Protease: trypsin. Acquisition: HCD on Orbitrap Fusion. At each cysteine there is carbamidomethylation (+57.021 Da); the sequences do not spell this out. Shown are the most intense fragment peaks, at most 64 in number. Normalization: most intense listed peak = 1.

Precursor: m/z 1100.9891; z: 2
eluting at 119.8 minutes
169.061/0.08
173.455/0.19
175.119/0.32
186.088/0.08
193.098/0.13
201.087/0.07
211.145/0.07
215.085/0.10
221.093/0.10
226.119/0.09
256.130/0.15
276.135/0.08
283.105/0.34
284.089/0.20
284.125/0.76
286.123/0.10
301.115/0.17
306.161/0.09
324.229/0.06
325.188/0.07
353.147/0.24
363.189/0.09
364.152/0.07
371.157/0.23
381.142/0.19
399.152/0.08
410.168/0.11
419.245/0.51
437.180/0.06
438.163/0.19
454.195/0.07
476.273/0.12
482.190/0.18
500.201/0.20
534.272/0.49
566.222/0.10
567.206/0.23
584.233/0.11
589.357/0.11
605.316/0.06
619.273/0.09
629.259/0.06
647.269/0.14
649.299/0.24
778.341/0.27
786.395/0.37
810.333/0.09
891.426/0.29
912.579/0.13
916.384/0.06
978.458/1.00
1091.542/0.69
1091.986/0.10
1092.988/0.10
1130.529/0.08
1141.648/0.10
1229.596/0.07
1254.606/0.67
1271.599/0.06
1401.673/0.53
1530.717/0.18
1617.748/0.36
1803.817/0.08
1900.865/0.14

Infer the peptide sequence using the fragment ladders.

The 2+ precursor at m/z 1100.9891 corresponds to a neutral mass of 2199.964 Da.

Here is the y series, read from the C-terminus and starting from water plus a proton (19.018):
y1 175.119: +156.101 = R
y2 306.161: +131.042 = M
y3 419.245: +113.084 = L/I
y4 534.272: +115.027 = D
y5 649.299: +115.027 = D
y6 778.341: +129.042 = E
y7 891.426: +113.085 = L/I
y8 978.458: +87.032 = S
y9 1091.542: +113.084 = L/I
y10 1254.606: +163.064 = Y
y11 1401.673: +147.067 = F
y12 1530.717: +129.044 = E
y13 1617.748: +87.031 = S
y? 1803.817: +186.069 = perhaps W, or A + D, or E + G (order unknown)
y? 1900.865: +97.048 = P
MH+ exceeds the last y ion by 300.11, corresponding to perhaps H + Y, or N + W (order unknown)

b ladder as read from the N-terminus, with a proton (1.007) as the base:
b2 186.088: +185.081 = perhaps A + N, or G + Q (order unknown)
b3 301.115: +115.027 = D
b? 584.233: +283.118 = perhaps P + W (order unknown)

Result: [gap 185.081]DP[gap 186.069]SEFYLSLEDDLMR, incomplete where a mass is shown. L is written for L/I.

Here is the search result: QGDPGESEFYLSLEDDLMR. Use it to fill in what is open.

- QG: calculated 185.080, observed 185.081
- GE: calculated 186.064, observed 186.069
Its calculated mass is 2199.963 Da, and the precursor gives 2199.964.

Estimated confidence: 99%
Identified fragments: b2-NH3 = 169.061, y1 = 175.119, b2 = 186.088, b3-H2O = 283.105, b3-NH3 = 284.089, internal PGE = 284.125, b3 = 301.115, y2 = 306.161, internal SEF = 364.152, internal PGES = 371.157, b4-NH3 = 381.142, internal DPGE = 399.152, y3 = 419.245, b5-H2O = 437.180, b5-NH3 = 438.163, internal PGESE = 500.201, y4 = 534.272, b6-H2O = 566.222, b6-NH3 = 567.206, b6 = 584.233, internal PGESEF = 647.269, y5 = 649.299, y6 = 778.341, y7 = 891.426, y8 = 978.458, y9 = 1091.542, precursor-H2O 2+ = 1091.986, y10 = 1254.606, y11 = 1401.673, y12 = 1530.717, y13 = 1617.748, y15 = 1803.817, y16 = 1900.865